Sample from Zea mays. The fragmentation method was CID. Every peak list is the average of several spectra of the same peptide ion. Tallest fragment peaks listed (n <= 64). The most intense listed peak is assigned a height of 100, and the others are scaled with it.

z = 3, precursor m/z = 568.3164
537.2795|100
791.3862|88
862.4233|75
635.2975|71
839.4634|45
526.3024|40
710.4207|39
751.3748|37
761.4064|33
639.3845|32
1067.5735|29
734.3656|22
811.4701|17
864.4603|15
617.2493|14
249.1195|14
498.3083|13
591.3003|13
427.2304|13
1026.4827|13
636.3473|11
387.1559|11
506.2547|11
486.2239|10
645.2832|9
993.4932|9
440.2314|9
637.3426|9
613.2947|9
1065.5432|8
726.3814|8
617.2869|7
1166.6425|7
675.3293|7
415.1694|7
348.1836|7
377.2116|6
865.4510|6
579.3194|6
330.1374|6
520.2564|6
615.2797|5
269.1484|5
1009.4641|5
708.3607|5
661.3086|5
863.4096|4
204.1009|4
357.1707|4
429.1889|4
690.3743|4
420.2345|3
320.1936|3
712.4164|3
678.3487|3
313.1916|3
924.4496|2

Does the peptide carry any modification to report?
Modifications to report: none.

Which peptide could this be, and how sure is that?
RGVNVLAEIDVPGHAR 0.99

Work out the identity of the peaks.
440.23: y4; 537.28: y5; 269.15: y5++; 636.35: y6; 751.37: y7; 864.46: y8; 993.49: y9; 313.19: b3; 427.23: b4; 526.30: b5; 639.38: b6; 320.19: b6++; 710.42: b7; 839.46: b8; 420.23: b8++; 1067.57: b10; 1166.64: b11; 520.26: y5-NH3; 498.31: a5; 811.47: a8; 429.19: internal-AEID; 637.34: y6 13C; 865.45: y8 13C

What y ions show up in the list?
y4, y5, y6, y7, y8 and y9.

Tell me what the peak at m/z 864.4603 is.
At m/z 864.4603: y8, corresponding to the last 8 residues (IDVPGHAR), charge 1+.

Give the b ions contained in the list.
b3, b4, b5, b6, b7, b8, b10 and b11.